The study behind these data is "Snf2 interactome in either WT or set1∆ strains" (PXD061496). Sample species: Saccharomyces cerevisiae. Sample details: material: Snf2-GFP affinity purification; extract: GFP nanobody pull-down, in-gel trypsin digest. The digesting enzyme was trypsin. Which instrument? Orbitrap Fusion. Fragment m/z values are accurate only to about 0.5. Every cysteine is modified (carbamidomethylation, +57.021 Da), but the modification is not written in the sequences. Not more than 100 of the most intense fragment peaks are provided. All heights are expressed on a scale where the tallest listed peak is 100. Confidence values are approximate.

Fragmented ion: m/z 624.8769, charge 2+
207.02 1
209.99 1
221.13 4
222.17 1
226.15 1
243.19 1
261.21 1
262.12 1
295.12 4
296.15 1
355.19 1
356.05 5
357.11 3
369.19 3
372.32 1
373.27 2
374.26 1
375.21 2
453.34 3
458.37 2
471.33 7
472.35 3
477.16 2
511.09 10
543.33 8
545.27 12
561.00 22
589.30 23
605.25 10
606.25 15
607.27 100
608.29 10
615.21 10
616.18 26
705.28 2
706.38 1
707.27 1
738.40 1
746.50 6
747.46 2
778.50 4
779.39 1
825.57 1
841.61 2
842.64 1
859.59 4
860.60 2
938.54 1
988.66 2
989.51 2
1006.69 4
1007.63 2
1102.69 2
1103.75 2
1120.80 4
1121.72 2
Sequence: KNFLFKPLNK
Confidence: 0.99
Elemental formula: C61H97N15O13
Theoretical neutral mass: 1247.7390 Da
Source protein: Actin-related protein 7 (ARP7, Q12406)
Position in protein: 288-297
Precursor neutral mass: 1247.739 Da
Explained peaks:
  261.21 y2
  453.34 y4-H2O
  471.33 y4
  472.35 y4 isotope
  561.00 y9++
  616.18 precursor-H2O++
  746.50 y6
  747.46 y6 isotope
  778.50 b6
  779.39 b6 isotope
  859.59 y7
  860.60 y7 isotope
  988.66 b8
  1006.69 y8
  1007.63 y8 isotope
  1102.69 b9
  1120.80 y9
  1121.72 y9 isotope